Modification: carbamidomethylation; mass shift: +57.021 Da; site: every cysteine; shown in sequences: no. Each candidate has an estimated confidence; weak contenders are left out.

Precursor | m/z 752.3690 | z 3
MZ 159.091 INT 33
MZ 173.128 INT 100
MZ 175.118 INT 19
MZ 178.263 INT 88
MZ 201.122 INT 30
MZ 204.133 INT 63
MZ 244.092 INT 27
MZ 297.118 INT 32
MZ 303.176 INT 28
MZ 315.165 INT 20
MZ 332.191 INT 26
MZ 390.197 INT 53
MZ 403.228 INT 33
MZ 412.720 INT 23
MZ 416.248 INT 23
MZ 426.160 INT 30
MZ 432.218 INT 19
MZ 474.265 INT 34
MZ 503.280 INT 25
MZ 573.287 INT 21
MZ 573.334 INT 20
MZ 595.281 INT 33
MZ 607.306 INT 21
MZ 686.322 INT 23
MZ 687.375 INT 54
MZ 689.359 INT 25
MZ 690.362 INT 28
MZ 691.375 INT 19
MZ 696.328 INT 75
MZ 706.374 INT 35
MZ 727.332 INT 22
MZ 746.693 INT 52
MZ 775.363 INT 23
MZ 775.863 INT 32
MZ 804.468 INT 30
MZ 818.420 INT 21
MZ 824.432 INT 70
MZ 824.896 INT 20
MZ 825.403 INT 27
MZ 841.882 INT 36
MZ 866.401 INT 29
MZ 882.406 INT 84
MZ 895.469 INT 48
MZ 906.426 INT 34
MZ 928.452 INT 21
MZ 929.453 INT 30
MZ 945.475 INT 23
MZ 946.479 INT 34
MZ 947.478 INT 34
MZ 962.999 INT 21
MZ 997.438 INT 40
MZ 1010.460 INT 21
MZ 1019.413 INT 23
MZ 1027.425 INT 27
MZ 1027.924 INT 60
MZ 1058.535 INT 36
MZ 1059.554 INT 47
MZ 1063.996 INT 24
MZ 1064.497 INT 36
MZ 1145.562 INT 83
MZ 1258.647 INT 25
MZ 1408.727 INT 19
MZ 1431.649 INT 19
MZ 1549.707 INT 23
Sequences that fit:
#1 KSDIYVCMISYAHNVAAQGK, probability 99%
Mods: only the fixed ones | Chemical formula: C98H155N27O30S2 | Calculated monoisotopic mass: 2254.0875 Da | Matched intensity: 55% | Cleavages seen: 16 of 19 | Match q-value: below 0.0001 | Precursor neutral mass: 2254.085 Da
Annotated peaks:
MZ 159.091 INT 33 "?"
MZ 173.128 INT 100 "int IS-CO"
MZ 175.118 INT 19 "?"
MZ 178.263 INT 88 "?"
MZ 201.122 INT 30 "int IS"
MZ 204.133 INT 63 "y(2)"
MZ 244.092 INT 27 "?"
MZ 297.118 INT 32 "?"
MZ 303.176 INT 28 "?"
MZ 315.165 INT 20 "y(3)-NH3"
MZ 332.191 INT 26 "y(3)"
MZ 390.197 INT 53 "?"
MZ 403.228 INT 33 "y(4)"
MZ 412.720 INT 23 "y(8)++"
MZ 416.248 INT 23 "?"
MZ 426.160 INT 30 "?"
MZ 432.218 INT 19 "?"
MZ 474.265 INT 34 "y(5)"
MZ 503.280 INT 25 "?"
MZ 573.287 INT 21 "y(11)++"
MZ 573.334 INT 20 "y(6)"
MZ 595.281 INT 33 "?"
MZ 607.306 INT 21 "b(5)"
MZ 686.322 INT 23 "?"
MZ 687.375 INT 54 "y(7)"
MZ 689.359 INT 25 "?"
MZ 690.362 INT 28 "?"
MZ 691.375 INT 19 "?"
MZ 696.328 INT 75 "?"
MZ 706.374 INT 35 "b(6)"
MZ 727.332 INT 22 "?"
MZ 746.693 INT 52 "p-NH3+++"
MZ 775.363 INT 23 "y(14)++"
MZ 775.863 INT 32 "b(13)-H2O++"
MZ 804.468 INT 30 "?"
MZ 818.420 INT 21 "?"
MZ 824.432 INT 70 "y(8)"
MZ 824.896 INT 20 "y(15)++"
MZ 825.403 INT 27 "y(15)++ isotope"
MZ 841.882 INT 36 "b(14)++"
MZ 866.401 INT 29 "b(7)"
MZ 882.406 INT 84 "b(15)-H2O++"
MZ 895.469 INT 48 "y(9)"
MZ 906.426 INT 34 "y(16)++"
MZ 928.452 INT 21 "?"
MZ 929.453 INT 30 "?"
MZ 945.475 INT 23 "?"
MZ 946.479 INT 34 "?"
MZ 947.478 INT 34 "?"
MZ 962.999 INT 21 "?"
MZ 997.438 INT 40 "b(8)"
MZ 1010.460 INT 21 "?"
MZ 1019.413 INT 23 "?"
MZ 1027.425 INT 27 "?"
MZ 1027.924 INT 60 "?"
MZ 1058.535 INT 36 "y(10)"
MZ 1059.554 INT 47 "?"
MZ 1063.996 INT 24 "y(19)++"
MZ 1064.497 INT 36 "y(19)++ isotope"
MZ 1145.562 INT 83 "y(11)"
MZ 1258.647 INT 25 "y(12)"
MZ 1408.727 INT 19 "?"
MZ 1431.649 INT 19 "b(12)"
MZ 1549.707 INT 23 "y(14)"
Probable second peptide in the scan: EANELQQWINEK (2+, m/z 751.37): y(3) 390.197, y(4) 503.280, y(5) 689.359, y(7) 945.475

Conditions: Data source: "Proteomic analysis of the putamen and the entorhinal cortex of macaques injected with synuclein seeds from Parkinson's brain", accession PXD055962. The sample: organism: Papio (baboon). Cleavage enzyme: trypsin. Data were collected with HCD fragmentation on Orbitrap Fusion Lumos.